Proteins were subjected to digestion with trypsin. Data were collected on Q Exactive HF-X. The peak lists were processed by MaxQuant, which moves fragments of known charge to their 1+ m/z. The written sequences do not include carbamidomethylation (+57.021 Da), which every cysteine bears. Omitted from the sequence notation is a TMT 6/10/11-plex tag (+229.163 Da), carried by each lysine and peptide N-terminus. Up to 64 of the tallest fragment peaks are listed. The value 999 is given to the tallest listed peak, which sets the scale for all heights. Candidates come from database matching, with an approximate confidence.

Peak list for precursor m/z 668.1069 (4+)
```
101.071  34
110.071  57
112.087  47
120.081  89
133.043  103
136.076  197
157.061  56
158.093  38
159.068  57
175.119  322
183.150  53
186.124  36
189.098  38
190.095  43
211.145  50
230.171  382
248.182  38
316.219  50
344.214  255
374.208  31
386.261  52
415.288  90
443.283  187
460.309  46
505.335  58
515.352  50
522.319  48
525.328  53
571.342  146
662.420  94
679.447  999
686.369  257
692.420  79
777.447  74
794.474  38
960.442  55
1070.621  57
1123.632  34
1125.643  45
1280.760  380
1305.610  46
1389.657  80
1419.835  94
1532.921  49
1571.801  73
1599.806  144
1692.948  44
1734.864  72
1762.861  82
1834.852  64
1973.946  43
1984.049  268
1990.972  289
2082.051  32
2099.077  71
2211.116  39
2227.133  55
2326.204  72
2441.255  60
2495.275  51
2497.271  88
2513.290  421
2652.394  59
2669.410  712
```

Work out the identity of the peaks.
175.119 (y_1); 679.447 (y_3); 794.474 (y_4); 1070.621 (y_6); 1280.760 (y_8); 1984.049 (y_13); 2099.077 (y_14); 2227.133 (y_15); 2326.204 (y_16); 344.214 (b_1); 443.283 (b_2); 571.342 (b_3); 686.369 (b_4); 960.442 (b_6); 1389.657 (b_9); 1599.806 (b_11); 1762.861 (b_12); 1990.972 (b_14); 158.093 (y_1-NH3); 515.352 (y_2-NH3); 662.420 (y_3-NH3); 777.447 (y_4-NH3); 1419.835 (y_9-NH3); 1532.921 (y_10-NH3); 1692.948 (y_11-NH3); 2082.051 (y_14-NH3); 1973.946 (b_14-NH3); 316.219 (a_1); 415.288 (a_2); 1571.801 (a_11); 1734.864 (a_12); 2669.410 (parent); 183.150 (internal PL-CO); 211.145 (internal PL); 374.208 (internal PLY); 505.335 (internal FK); 101.071 (imm. Q); 112.087 (imm. R-NH3); 120.081 (imm. F); 133.043 (imm. C(cam)); 136.076 (imm. Y); 230.171 (whole tag)

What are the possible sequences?
1. NVQDNCCLRPLYIDFKR (high)